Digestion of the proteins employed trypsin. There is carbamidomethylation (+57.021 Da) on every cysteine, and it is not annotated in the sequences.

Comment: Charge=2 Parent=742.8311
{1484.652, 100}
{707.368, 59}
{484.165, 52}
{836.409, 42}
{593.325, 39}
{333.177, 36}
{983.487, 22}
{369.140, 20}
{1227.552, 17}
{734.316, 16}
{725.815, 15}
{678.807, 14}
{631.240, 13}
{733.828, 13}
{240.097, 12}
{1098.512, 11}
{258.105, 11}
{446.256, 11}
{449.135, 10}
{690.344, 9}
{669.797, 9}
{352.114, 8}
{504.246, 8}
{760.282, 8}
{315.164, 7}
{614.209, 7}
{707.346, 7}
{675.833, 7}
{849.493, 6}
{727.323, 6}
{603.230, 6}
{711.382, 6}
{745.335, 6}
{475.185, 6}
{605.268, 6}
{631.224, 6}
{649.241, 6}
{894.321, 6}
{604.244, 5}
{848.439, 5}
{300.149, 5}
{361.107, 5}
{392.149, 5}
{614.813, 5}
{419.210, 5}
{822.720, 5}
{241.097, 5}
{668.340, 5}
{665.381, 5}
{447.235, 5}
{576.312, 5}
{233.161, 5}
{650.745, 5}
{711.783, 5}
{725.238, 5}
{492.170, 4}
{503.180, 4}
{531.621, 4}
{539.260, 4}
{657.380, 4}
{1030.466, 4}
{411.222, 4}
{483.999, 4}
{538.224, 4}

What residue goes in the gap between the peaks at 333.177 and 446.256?
The peaks are 113.079 apart, matching leucine or isoleucine (L/I) with residue mass 113.084.

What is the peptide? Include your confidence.
#1 EQEDFENFLEGK 0.99

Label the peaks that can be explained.
b2-H2O 240.097
b2 258.105
y3-H2O 315.164
y3 333.177
b3-H2O 369.140
y4 446.256
b4-H2O 484.165
internal ENFL 504.246
internal FENF 538.224
y5-NH3 576.312
y5 593.325
y10-H2O 2+ 605.268
b5-H2O 631.240
b5 649.241
y11-NH3 2+ 669.797
y6-NH3 690.344
y6 707.368
parent-H2O 2+ 733.828
parent-NH3 2+ 734.316
b6-H2O 760.282
y7 836.409
y8 983.487
y9 1098.512
y10 1227.552
parent 1484.652

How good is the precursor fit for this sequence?
Since the calculated m/z is 742.8306, the error works out to +0.6 ppm.

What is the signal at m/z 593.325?
The peak at m/z 593.325 comes from y5, that is, the last 5 residues (FLEGK), charge 1+.

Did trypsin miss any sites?
Missed cleavages: none.